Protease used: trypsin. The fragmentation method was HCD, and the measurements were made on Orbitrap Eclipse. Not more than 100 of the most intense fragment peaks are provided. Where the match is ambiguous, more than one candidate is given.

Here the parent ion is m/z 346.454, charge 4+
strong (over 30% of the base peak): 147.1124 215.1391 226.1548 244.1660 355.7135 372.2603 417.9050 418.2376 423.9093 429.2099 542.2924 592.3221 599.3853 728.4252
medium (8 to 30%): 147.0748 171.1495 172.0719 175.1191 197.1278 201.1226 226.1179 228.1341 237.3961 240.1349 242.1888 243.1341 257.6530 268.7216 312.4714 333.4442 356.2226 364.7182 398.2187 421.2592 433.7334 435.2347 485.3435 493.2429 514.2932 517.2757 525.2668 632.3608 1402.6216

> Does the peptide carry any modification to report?
Modifications to report: none.

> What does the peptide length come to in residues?
Number of residues: 12.

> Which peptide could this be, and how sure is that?
LKNGELENIKPK
Confidence: 0.99

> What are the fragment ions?
147.1124 y1+ | 172.0719 internal NG | 215.1391 internal EL-CO | 226.1548 y2-H2O+ | 228.1341 internal NI | 242.1888 b2+ | 243.1341 internal EL | 244.1660 y2+ | 355.7135 y6-H2O++ | 364.7182 y6++ | 372.2603 y3+ | 421.2592 y7++ | 423.9093 y11+++ | 429.2099 internal KNGE | 485.3435 y4+ | 514.2932 y9++ | 525.2668 b5-NH3+ | 542.2924 b5+ | 599.3853 y5+ | 728.4252 y6+

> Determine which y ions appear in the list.
y1, y2, y3, y4, y5, y6, y7, y9 and y11.

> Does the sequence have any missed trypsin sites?
The count is 1, after K2.